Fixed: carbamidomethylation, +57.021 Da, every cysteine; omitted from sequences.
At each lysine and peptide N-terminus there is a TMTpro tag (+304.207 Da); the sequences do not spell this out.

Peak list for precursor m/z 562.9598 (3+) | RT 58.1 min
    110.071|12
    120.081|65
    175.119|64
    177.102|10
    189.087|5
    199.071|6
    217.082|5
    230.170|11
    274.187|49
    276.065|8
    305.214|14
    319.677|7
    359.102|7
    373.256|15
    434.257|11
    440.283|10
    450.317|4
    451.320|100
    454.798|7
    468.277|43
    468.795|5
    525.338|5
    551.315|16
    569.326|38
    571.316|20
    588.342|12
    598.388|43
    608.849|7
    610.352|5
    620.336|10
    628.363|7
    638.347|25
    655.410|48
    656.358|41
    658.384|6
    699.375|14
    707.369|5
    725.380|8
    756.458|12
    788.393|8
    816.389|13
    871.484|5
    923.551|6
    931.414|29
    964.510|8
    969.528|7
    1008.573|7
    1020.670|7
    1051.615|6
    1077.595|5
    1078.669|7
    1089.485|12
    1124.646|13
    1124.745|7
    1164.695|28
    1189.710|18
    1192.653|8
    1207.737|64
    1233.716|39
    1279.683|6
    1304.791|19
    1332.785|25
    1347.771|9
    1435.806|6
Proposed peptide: YTSCDTGFK
Conf.: very strong, 99%
Elemental formula: C62[13C]14H117N13[15N]4O23S | Calculated mass: 1685.8580 Da | Precursor mass error: -0.3 ppm | Protein match: Cytosolic purine 5'-nucleotidase (Nt5c2, D3ZMY7) | Measured neutral mass: 1685.858 Da
Marked peaks:
451.320 y1
120.081 imm F
655.410 y3
468.277 b1
598.388 y2
656.358 b3
569.326 b2
931.414 b5
638.347 b3-H2O
551.315 b2-H2O
305.214 whole tag
816.389 b4
1089.485 b7
756.458 y4
440.283 a1
276.065 int CD
788.393 a4
628.363 a3
199.071 int DT-H2O
189.087 int TS
871.484 y5
217.082 int DT

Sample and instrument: Taxonomy: Rattus norvegicus. Conditions of this sample: material: hippocampus; time: young adult (8 weeks old at start); tmt mix: ethanol gavage and water gavage rats; fraction: 4. For digestion, trypsin was used. The data come from Q Exactive HF.